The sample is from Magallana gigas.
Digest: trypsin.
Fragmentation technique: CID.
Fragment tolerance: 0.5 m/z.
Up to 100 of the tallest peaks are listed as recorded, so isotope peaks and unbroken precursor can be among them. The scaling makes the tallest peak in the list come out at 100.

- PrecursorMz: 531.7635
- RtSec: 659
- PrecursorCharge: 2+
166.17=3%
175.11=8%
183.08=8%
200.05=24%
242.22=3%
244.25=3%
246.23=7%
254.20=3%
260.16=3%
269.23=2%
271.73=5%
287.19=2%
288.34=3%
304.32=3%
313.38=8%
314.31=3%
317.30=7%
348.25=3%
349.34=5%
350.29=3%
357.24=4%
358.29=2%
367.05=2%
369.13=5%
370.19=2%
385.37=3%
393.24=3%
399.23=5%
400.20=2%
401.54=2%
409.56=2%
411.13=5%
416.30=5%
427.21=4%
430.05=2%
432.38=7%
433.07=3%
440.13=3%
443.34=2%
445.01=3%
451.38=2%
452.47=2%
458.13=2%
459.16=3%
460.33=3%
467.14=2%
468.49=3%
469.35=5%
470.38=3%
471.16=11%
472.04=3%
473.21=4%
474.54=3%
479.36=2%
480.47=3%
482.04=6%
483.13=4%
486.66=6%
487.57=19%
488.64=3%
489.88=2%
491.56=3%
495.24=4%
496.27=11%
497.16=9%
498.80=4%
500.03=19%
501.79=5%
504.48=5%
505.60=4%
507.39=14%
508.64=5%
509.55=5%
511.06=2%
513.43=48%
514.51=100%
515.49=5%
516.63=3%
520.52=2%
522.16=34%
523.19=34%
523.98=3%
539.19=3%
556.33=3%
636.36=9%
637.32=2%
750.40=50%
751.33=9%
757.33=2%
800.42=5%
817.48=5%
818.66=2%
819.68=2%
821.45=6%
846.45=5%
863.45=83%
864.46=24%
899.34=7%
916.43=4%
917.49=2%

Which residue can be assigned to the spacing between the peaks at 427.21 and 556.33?
It works out to 129.12, which fits glutamate (E) (residue mass 129.04).

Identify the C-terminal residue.
Lysine, i.e. K.

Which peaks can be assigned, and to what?
y2 = 246.23, y3 = 393.24, y4 = 507.39, y5 = 636.36, y6 = 750.40, y7 = 863.45, y8++ = 496.27, b2 = 200.05, b4 = 427.21, b5 = 556.33, b7 = 817.48, b8 = 916.43, y7-NH3 = 846.45, y8-H2O++ = 487.57, b2-NH3 = 183.08, b7-NH3 = 800.42, p-H2O++ = 523.19, y5 M+1 = 637.32, y6 M+1 = 751.33, b7 M+1 = 818.66, y7 M+1 = 864.46, b8 M+1 = 917.49

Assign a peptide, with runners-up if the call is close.
* AQLNENM[+15.9949]VK (very strong)